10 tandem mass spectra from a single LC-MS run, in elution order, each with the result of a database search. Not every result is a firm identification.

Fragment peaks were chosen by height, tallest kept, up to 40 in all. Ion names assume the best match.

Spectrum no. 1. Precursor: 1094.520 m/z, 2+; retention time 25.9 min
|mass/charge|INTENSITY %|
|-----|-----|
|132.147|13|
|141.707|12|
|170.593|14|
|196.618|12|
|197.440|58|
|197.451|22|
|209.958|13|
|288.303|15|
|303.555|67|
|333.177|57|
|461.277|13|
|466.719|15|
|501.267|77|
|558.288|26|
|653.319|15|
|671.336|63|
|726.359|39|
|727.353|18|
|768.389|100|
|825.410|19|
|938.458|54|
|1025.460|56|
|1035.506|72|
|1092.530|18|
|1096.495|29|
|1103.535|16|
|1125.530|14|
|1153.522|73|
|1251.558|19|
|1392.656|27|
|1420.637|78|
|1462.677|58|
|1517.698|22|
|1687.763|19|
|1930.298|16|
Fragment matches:
y3 333.177
y5 501.267
y6 558.288
y7-H2O 653.319
y7 671.336
b8 726.359
y8 768.389
y9 825.410
y10 938.458
b11 1025.460
y11 1035.506
y12 1092.530
b12 1096.495
a13 1125.530
b13 1153.522
a16 1392.656
b16 1420.637
y16 1462.677
b17 1517.698
b19 1687.763
First choice: GETGPAGRP[+15.9949]GEAGPP[+15.9949]GPP[+15.9949]GPAGEK (possible)

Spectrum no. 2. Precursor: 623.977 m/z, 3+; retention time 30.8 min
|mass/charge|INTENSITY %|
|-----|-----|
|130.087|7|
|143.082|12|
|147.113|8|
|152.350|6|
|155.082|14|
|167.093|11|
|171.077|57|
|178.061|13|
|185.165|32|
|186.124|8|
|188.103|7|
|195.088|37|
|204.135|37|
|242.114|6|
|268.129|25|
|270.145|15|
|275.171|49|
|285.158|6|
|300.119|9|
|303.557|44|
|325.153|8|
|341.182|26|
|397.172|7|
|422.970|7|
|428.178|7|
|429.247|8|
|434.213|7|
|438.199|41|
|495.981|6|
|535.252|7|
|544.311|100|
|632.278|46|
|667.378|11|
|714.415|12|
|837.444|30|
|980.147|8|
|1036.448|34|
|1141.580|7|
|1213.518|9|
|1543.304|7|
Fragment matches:
y1-NH3 130.087
internal P[+15.9949]G-CO 143.082
y1 147.113
internal GP 155.082
a2 167.093
internal P[+15.9949]G 171.077
y2-H2O 186.124
b2 195.088
y2 204.135
internal P[+15.9949]GP 268.129
internal P[+15.9949]GV 270.145
y3 275.171
internal GVAG 285.158
internal P[+15.9949]GE 300.119
internal GPP[+15.9949]G 325.153
internal GLP[+15.9949]G 341.182
internal PP[+15.9949]GE 397.172
internal P[+15.9949]GEQ 428.178
internal P[+15.9949]GPP[+15.9949]G 438.199
internal P[+15.9949]GPP[+15.9949]GP 535.252
y6 544.311
b7 632.278
y8 714.415
y12 1141.580
b13 1213.518
First choice: GHP[+15.9949]GPP[+15.9949]GPP[+15.9949]GEQGLP[+15.9949]GVAGK (unlikely)

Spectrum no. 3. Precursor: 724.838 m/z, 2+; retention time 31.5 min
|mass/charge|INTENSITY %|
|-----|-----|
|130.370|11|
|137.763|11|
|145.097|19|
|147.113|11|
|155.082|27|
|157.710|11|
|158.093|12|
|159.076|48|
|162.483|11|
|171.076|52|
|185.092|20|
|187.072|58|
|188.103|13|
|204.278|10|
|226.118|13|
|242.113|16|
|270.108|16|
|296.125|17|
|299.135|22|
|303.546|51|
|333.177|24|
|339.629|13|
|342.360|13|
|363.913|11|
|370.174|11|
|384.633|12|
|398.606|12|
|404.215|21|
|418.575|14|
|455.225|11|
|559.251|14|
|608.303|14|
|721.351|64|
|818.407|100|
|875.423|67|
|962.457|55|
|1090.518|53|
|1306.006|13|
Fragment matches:
y1 147.113
internal GP 155.082
internal TG 159.076
internal P[+15.9949]G 171.076
internal GE 187.072
internal SGP 242.113
y3 333.177
y4 404.215
y6 608.303
y7 721.351
y8 818.407
y9 875.423
y10 962.457
y12 1090.518
First choice: AGETGASGPP[+15.9949]GFAGEK (likely)

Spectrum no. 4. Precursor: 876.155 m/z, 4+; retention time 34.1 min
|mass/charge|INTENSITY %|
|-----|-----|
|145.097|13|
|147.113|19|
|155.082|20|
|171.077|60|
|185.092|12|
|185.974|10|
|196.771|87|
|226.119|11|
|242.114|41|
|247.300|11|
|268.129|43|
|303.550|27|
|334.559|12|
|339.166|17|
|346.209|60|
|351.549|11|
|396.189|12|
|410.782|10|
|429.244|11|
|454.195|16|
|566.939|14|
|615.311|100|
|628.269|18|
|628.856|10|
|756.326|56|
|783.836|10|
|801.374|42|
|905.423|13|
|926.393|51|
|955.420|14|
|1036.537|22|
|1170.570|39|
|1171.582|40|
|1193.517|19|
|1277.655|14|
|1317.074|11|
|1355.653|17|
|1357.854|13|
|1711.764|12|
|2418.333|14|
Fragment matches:
y1 147.113
internal GP 155.082
internal P[+15.9949]G 171.077
internal AP[+15.9949] 185.092
internal GPA 226.119
b3 242.114
internal P[+15.9949]GP 268.129
internal P[+15.9949]GPA 339.166
y4 346.209
internal P[+15.9949]GPAG 396.189
internal PP[+15.9949]GAD 454.195
y7 615.311
internal P[+15.9949]GDRGE 628.269
b8 756.326
y9 801.374
b10 926.393
y13 1170.570
y13 isotope 1171.582
b13 1193.517
y15 1355.653
y19 1711.764
First choice: GAP[+15.9949]GDRGEP[+15.9949]GPP[+15.9949]GPAGFAGPP[+15.9949]GADGQP[+15.9949]GAKGEPGDAGAK (unlikely)

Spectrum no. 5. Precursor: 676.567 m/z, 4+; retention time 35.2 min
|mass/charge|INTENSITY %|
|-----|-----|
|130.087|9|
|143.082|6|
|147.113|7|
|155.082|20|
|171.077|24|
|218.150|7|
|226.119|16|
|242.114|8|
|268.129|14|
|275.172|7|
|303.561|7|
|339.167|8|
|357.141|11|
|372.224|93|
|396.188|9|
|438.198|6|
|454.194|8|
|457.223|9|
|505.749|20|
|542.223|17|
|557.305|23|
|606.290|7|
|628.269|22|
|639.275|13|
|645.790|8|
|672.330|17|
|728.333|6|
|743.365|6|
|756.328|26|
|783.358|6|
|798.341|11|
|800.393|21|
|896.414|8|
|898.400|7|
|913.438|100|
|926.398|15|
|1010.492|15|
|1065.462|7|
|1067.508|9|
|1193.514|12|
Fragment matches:
y1-NH3 130.087
internal P[+15.9949]G-CO 143.082
y1 147.113
internal GP 155.082
internal P[+15.9949]G 171.077
y2 218.150
internal QP 226.119
b3 242.114
internal P[+15.9949]GP 268.129
y3 275.172
internal P[+15.9949]GPA 339.167
internal AP[+15.9949]GD 357.141
y4 372.224
internal P[+15.9949]GPAG 396.188
internal P[+15.9949]GPP[+15.9949]G 438.198
internal PP[+15.9949]GAD 454.194
y10 2+ 457.223
y11 2+ 505.749
internal P[+15.9949]GADGQ 542.223
y6 557.305
internal P[+15.9949]GDRGE 628.269
b14 2+ 645.790
y7 672.330
a8 728.333
y8 743.365
b8 756.328
b17 2+ 783.358
y9 800.393
y10-NH3 896.414
a10 898.400
y10 913.438
b10 926.398
y11 1010.492
b24-NH3 2+ 1065.462
y12 1067.508
b13 1193.514
First choice: GAP[+15.9949]GDRGEP[+15.9949]GPP[+15.9949]GPAGFAGPP[+15.9949]GADGQPGAK (likely)

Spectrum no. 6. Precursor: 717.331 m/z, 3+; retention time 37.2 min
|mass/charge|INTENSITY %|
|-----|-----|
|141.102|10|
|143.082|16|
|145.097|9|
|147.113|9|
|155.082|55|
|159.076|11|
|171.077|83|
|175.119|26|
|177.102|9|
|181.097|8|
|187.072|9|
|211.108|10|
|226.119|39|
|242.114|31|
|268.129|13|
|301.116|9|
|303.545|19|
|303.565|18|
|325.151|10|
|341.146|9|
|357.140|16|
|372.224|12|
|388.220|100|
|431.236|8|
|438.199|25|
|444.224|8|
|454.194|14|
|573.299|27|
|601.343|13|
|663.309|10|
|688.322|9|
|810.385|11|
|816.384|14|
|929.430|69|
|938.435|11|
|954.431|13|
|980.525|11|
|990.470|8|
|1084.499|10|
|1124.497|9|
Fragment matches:
y1 147.113
a2 159.076
b2 187.072
internal GPA 226.119
internal P[+15.9949]GA 242.114
internal P[+15.9949]GP 268.129
internal DGQ 301.116
internal GPP[+15.9949]G 325.151
b4 357.140
y4 388.220
internal P[+15.9949]GPP[+15.9949]G 438.199
internal PAGFA 444.224
b5 454.194
y6 573.299
y7 688.322
y9 816.384
y10 929.430
b13 1124.497
First choice: GEP[+15.9949]GPP[+15.9949]GPAGFAGPP[+15.9949]GADGQP[+15.9949]GAK (unlikely)

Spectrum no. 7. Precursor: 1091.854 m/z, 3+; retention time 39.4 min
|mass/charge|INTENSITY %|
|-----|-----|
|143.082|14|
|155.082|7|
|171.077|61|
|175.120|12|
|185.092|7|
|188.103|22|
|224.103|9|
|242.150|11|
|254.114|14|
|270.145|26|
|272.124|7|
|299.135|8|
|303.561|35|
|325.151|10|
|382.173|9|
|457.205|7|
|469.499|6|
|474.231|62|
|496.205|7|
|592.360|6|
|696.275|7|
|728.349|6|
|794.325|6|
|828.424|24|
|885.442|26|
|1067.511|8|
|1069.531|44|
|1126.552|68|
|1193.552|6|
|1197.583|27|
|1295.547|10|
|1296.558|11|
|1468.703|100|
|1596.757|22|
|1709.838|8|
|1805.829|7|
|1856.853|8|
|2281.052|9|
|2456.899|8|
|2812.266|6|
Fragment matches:
internal GP[+15.9949]-CO 143.082
b2 155.082
internal GP[+15.9949] 171.077
y1 175.120
internal PS 185.092
b3-H2O 224.103
internal LGA 242.150
internal P[+15.9949]GT-H2O 254.114
internal P[+15.9949]GV 270.145
internal P[+15.9949]GT 272.124
b4 299.135
y4-NH3 457.205
y4 474.231
y8 828.424
y9 885.442
y11 1069.531
y12 1126.552
y13 1197.583
b14 1295.547
b14 isotope 1296.558
y16 1468.703
y18 1596.757
y19 1709.838
b20 1805.829
First choice: GPSGP[+15.9949]P[+15.9949]GP[+15.9949]DGNKGEP[+15.9949]GVLGAP[+15.9949]GTAGPSGPSGLP[+15.9949]GER (unlikely)

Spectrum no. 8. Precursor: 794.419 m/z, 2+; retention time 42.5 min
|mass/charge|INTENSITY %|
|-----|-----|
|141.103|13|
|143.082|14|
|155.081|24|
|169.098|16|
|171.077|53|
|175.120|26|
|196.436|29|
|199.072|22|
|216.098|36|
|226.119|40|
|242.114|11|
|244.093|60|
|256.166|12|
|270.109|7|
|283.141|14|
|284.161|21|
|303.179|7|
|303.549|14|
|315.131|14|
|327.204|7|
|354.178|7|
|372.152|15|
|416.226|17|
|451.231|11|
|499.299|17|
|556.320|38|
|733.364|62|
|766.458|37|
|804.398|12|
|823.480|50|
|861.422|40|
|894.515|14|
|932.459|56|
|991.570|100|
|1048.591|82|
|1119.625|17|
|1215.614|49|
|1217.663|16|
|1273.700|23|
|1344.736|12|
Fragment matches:
internal PA-CO 141.103
internal GP 155.081
internal PA 169.098
y1 175.120
a2 216.098
internal AGP 226.119
b2 244.093
internal GPAG 283.141
y3 303.179
b3 315.131
b4 372.152
internal PAGPAG 451.231
y5 499.299
y6 556.320
y8 766.458
y9 823.480
y10 894.515
y11 991.570
y12 1048.591
y13 1119.625
y15 1273.700
y16 1344.736
First choice: [+57.0215]-GEAGPAGPAGPIGPVGAR (possible); GE[+57.0215]AGPAGPAGPIGPVGAR (unlikely)

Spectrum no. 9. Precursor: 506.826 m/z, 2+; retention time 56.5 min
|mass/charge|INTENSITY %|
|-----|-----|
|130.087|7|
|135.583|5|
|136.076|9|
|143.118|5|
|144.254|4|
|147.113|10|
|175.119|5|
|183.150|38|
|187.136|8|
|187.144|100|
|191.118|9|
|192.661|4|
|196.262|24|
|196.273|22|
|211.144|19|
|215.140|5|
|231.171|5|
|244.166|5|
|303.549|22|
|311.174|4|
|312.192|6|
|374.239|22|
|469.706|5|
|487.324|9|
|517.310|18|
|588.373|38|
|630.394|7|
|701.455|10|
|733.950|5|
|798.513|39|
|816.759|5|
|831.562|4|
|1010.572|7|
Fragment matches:
y1-NH3 130.087
y1 147.113
internal LP-CO 183.150
a2 187.144
internal LP 211.144
b2 215.140
y5 2+ 244.166
b3 312.192
y4 374.239
y5 487.324
y6 588.373
y7 701.455
y8 798.513
First choice: TLPLTLGGLK (confident)
Theoretical neutral mass: 1011.6328 Da
From protein: Amelotin (AMTN, A0A9L0SF46)
Protein positions: 81-90
Protein's organism: Equus caballus
Order not shown by the fragments: T1-L2, G7-L9

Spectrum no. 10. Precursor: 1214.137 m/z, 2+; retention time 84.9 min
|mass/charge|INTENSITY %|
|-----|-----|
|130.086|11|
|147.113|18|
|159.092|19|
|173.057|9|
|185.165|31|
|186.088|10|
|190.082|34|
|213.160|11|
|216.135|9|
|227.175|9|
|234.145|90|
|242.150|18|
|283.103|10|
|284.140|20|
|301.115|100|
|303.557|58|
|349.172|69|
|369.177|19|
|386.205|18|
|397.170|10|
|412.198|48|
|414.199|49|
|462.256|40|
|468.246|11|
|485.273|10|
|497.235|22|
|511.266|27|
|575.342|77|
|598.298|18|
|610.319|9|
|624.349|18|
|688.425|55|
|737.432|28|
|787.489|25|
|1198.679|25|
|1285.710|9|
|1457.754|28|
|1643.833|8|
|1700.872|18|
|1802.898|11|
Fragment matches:
y1-NH3 130.086
y1 147.113
imm. W 159.092
internal N[+0.9840]G 173.057
a2 185.165
internal GQ 186.088
b2 213.160
y2-H2O 216.135
internal IL 227.175
y2 234.145
internal QL 242.150
internal PW 284.140
internal N[+0.9840]GQ 301.115
y3 349.172
internal PWQ 412.198
internal N[+0.9840]GQL 414.199
y4 462.256
internal PWQV 511.266
y5 575.342
internal PWQVI 624.349
y6 688.425
internal PWQVIL 737.432
y7 787.489
y10 1198.679
y11 1285.710
y13 1457.754
y14 1643.833
y15 1700.872
First choice: LVN[+0.9840]GQLTGWGDSPWQVILLDSK (likely); LVNGQ[+0.9840]LTGWGDSPWQVILLDSK (unlikely)

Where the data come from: Taxon: Equus caballus. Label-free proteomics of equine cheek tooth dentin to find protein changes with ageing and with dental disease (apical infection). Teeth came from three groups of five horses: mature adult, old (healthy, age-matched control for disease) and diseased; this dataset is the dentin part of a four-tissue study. Experimental condition: material: dentin. Digestion was done with trypsin. Which instrument? Q Exactive HF.